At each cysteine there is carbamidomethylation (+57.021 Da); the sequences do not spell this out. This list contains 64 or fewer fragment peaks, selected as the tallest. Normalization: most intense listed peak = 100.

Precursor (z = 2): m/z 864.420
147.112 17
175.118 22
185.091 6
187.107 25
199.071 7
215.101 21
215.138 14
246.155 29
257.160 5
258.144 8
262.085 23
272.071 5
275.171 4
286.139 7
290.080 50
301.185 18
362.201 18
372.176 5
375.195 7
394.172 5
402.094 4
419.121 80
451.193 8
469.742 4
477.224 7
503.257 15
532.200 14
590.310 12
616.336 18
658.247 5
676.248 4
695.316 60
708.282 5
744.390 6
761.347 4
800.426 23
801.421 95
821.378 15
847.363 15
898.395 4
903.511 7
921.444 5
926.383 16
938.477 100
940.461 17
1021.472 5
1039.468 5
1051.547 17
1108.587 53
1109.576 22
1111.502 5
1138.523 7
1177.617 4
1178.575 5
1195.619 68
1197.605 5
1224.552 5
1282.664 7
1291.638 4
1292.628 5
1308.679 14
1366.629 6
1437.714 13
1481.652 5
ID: DVACGANHTLVLDSQK (near certain)
Calculated mass: 1726.8308 Da | Cleavages seen: 11 of 15 | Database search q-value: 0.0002 | Species: Homo sapiens | Precursor neutral mass: 1726.825 Da | Order not fixed by the main ion series: D1-V2, G5-H8
Peak annotations:
147.112	y1
187.107	a2
215.101	b2
257.160	y2-H2O
258.144	a3
275.171	y2
286.139	b3
362.201	y3
477.224	y4
590.310	y5
903.511	y8
926.383	b9
1039.468	b10
1138.523	b11
1282.664	y12
1366.629	b13
Probably co-isolated: CEELSGLHGQLQEAR (2+, m/z 863.91): y1 175.118, y2 246.155, b2 290.080, y3 375.195, b3 419.121, y4 503.257, y5 616.336, y7 801.421, y8 938.477, y11 1195.619, b13 1481.652

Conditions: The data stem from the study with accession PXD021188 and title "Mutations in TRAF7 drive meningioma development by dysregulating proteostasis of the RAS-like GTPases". Sample species: Homo sapiens. The sample: material: primary meningeal cells; extract: tryptic digest, total proteome. Proteins were digested with trypsin. The mass spectrometer used for acquisition was Q Exactive HF.